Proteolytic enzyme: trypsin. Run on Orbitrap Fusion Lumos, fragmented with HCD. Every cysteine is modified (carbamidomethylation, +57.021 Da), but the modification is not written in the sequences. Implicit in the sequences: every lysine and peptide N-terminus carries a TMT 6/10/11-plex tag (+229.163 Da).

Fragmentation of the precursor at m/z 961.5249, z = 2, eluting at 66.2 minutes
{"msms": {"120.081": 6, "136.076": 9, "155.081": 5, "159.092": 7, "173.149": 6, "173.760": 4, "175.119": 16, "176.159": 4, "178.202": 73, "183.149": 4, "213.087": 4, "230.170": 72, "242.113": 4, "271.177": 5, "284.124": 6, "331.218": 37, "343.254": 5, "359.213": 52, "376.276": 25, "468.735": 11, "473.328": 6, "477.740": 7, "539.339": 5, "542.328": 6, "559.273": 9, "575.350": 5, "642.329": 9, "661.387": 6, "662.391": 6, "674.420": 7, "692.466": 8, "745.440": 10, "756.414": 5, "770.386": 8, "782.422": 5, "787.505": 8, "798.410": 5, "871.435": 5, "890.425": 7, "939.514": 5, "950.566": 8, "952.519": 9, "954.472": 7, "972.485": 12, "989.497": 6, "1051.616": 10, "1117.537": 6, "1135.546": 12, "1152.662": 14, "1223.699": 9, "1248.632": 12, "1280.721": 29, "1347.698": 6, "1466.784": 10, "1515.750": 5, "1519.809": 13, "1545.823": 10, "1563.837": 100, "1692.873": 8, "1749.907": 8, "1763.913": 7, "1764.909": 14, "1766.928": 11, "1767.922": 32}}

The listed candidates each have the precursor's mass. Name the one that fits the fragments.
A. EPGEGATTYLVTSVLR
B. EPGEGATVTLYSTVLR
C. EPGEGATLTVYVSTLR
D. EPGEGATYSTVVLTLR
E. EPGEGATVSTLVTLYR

Answer: A

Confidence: very high
Peaks accounted for:
m/z 136.076: Y immonium
m/z 155.081: internal PG
m/z 175.119: y1
m/z 230.170: whole tag
m/z 271.177: y2-NH3
m/z 284.124: internal PGE
m/z 331.218: a1
m/z 359.213: b1
m/z 575.350: y5
m/z 642.329: b4
m/z 674.420: y6
m/z 770.386: b6
m/z 782.422: y15^2
m/z 787.505: y7
m/z 871.435: b7
m/z 950.566: y8
m/z 952.519: parent-H2O^2
m/z 954.472: b8-H2O
m/z 972.485: b8
m/z 1051.616: y9
m/z 1117.537: b9-H2O
m/z 1135.546: b9
m/z 1152.662: y10
m/z 1223.699: y11
m/z 1248.632: b10
m/z 1280.721: y12
m/z 1347.698: b11
m/z 1466.784: y14
m/z 1545.823: y15-H2O
m/z 1563.837: y15